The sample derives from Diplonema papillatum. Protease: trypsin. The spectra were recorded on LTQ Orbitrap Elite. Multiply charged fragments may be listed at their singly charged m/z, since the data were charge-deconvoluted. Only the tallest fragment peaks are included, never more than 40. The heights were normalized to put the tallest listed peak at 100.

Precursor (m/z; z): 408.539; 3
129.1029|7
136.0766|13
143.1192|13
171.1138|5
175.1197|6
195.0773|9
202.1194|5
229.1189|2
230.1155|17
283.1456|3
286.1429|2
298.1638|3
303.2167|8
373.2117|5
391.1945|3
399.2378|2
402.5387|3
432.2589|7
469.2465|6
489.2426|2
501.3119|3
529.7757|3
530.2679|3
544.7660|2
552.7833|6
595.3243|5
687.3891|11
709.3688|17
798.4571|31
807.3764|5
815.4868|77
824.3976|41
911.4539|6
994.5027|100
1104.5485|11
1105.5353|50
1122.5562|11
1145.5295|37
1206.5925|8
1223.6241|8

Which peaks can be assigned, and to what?
175.1197 y1 +R; 303.2167 y2 +K; 432.2589 y3 +E; 595.3243 y4 +Y; 298.1638 y4²⁺; 709.3688 y5 +N; 824.3976 y6 +D; 469.2465 y7²⁺ +L; 994.5027 y8 +G; 1122.5562 y9 +Q; 230.1155 b2 +TQ; 807.3764 y6-NH3; 489.2426 y8-NH3²⁺; 1104.5485 y9-H2O; 1105.5353 y9-NH3; 552.7833 y9-H2O²⁺; 202.1194 a2; 402.5387 precursor-H2O³⁺; 143.1192 internal-GL-CO; 171.1138 internal-GL; 229.1189 internal-LD; 286.1429 internal-GLD; 136.0766 Imm-Y

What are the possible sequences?
TQGLDNYEKR - 99%

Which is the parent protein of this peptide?
Fructose-bisphosphate aldolase (ald, E0D6T1), residues 135 to 144.

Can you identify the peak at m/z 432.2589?
Ion y3 is the peak at m/z 432.2589: the last 3 residues (EKR), charge 1+.

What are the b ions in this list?
b2.

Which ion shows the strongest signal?
m/z 994.5027 represents y8, namely the last 8 residues (GLDNYEKR), charge 1+.